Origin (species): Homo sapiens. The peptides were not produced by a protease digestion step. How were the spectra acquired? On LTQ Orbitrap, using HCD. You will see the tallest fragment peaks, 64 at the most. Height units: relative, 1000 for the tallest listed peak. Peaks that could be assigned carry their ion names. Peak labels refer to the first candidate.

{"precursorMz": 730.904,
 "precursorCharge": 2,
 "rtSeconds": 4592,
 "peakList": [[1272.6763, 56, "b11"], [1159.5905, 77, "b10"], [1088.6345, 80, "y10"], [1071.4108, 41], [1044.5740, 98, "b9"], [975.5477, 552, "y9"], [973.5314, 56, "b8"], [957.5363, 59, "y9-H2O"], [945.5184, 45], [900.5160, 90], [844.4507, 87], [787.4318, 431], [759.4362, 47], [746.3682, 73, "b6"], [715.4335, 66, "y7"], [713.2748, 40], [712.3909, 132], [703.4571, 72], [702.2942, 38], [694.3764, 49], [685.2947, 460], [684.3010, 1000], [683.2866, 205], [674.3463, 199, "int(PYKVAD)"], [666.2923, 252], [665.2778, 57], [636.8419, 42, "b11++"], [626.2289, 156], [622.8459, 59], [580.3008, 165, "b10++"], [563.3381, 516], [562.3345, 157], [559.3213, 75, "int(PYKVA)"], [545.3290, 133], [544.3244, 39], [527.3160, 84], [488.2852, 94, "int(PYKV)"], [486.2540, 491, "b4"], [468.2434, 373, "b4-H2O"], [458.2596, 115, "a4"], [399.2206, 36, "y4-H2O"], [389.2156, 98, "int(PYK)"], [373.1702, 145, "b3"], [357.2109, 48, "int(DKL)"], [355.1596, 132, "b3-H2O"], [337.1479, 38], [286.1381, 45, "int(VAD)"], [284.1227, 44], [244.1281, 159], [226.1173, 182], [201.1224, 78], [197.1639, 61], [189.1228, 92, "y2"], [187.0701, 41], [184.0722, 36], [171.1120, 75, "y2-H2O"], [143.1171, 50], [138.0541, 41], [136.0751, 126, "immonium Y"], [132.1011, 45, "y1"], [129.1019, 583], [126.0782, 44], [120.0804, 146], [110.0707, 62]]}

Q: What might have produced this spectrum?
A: [Acetyl]-SDKLPYKVADIGL [near certain, 99%]